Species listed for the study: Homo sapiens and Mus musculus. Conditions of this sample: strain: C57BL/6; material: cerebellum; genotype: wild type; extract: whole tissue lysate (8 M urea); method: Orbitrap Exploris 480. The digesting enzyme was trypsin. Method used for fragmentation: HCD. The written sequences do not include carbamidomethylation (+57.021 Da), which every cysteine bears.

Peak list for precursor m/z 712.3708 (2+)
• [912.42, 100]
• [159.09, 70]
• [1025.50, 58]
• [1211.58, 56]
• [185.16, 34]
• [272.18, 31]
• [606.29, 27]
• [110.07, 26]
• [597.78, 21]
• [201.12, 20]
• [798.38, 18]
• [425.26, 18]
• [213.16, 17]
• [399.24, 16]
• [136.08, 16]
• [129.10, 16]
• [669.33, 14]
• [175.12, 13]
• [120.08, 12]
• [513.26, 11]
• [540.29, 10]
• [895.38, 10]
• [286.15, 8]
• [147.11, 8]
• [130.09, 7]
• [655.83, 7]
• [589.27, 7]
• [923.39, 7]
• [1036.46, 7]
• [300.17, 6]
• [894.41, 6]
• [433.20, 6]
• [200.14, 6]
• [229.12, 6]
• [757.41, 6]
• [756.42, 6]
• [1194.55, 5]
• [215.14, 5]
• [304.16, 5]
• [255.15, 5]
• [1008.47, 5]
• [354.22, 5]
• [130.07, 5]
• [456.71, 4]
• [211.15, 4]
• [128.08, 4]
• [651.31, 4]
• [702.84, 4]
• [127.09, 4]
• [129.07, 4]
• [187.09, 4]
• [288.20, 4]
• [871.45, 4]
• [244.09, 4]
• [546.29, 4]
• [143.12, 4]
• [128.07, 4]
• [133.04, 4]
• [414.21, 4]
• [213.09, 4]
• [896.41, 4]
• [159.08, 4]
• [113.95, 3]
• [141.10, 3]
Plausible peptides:
1. LVWINEEDHLR [99%]
Formula: C64H98N18O19 | Monoisotopic mass: 1422.7256 Da | Mass error: +1.0 ppm | Intensity explained: 73% | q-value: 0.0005 | Taxon: Mus musculus | Termini: one end was not made by the enzyme
Peaks accounted for: {"912.42": "y7", "159.09": "Imm-W", "1025.50": "y8", "1211.58": "y9", "185.16": "a2", "272.18": "int. WI-CO", "606.29": "y9^2", "110.07": "Imm-H", "597.78": "y9-NH3^2", "798.38": "y6", "425.26": "y3", "213.16": "b2", "399.24": "b3", "669.33": "y5", "175.12": "y1", "513.26": "y8^2", "540.29": "y4", "895.38": "y7-NH3", "286.15": "int. VW", "655.83": "y10^2", "300.17": "int. WI", "894.41": "y7-H2O", "1194.55": "y9-NH3", "1008.47": "y8-NH3", "456.71": "y7^2", "288.20": "y2", "244.09": "int. NE", "414.21": "int. WIN"}